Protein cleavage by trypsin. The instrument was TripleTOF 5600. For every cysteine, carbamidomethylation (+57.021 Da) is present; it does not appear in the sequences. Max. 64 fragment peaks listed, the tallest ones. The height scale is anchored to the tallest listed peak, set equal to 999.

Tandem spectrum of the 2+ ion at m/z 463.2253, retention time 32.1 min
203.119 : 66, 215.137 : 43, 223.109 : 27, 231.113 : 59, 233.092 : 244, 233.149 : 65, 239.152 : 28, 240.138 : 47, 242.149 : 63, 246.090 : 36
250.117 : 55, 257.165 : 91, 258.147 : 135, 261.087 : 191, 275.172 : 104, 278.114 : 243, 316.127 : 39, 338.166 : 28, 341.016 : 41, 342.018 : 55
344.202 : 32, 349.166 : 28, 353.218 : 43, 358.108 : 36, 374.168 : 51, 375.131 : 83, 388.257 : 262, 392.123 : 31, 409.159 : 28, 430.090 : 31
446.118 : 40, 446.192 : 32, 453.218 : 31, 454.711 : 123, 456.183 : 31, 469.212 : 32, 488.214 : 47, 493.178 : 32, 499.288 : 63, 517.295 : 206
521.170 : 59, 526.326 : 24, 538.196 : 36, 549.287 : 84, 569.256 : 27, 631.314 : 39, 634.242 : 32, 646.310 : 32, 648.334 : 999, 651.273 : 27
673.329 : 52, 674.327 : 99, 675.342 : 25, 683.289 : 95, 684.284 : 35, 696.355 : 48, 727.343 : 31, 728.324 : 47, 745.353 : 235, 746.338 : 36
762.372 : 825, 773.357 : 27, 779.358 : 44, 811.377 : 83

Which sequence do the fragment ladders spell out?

The precursor, m/z 463.2253 with charge state 2+, has neutral mass 924.436 Da.

y ladder from the C-terminus, baseline water + proton = 19.018:
y2 275.172: +256.154 = a gap, perhaps K + Q
y3 388.257: +113.085 = L/I
y4 517.295: +129.038 = E
y5 648.334: +131.039 = M
y6 762.372: +114.038 = N
Delta (MH+ - last y): 163.07 = Y

b series (read from the N-terminus; start 1.007, a proton):
b2 278.114: +277.107 = a gap, perhaps N + Y
b3 409.159: +131.045 = M
b4 538.196: +129.037 = E
b5 651.273: +113.077 = L/I
Gap from the last b ion to MH+ - H2O: 256.16 = a gap, perhaps K + Q

Together the steps give YNMEL(256.154 Da), with each open stretch written as its mass. Mass does not tell L from I, so L stands for either.

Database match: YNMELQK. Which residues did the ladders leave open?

QK accounts for the 256.154 gap (calc. 256.154).
Calculated mass 924.438 Da; observed 924.436 Da.

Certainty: 99%
Peaks accounted for:
| m/z | ion |
|---|---|
| 275.172 | y2 +QK |
| 388.257 | y3 +L |
| 517.295 | y4 +E |
| 648.334 | y5 +M |
| 762.372 | y6 +N |
| 278.114 | b2 +YN |
| 409.159 | b3 +M |
| 538.196 | b4 +E |
| 651.273 | b5 +L |
| 258.147 | y2-NH3 |
| 499.288 | y4-H2O |
| 631.314 | y5-NH3 |
| 745.353 | y6-NH3 |
| 261.087 | b2-NH3 |
| 392.123 | b3-NH3 |
| 521.170 | b4-NH3 |
| 634.242 | b5-NH3 |
| 250.117 | a2 |
| 454.711 | precursor-NH3(2+) |
| 242.149 | int. LQ |
| 246.090 | int. NM |
| 375.131 | int. NME |
| 488.214 | int. NMEL |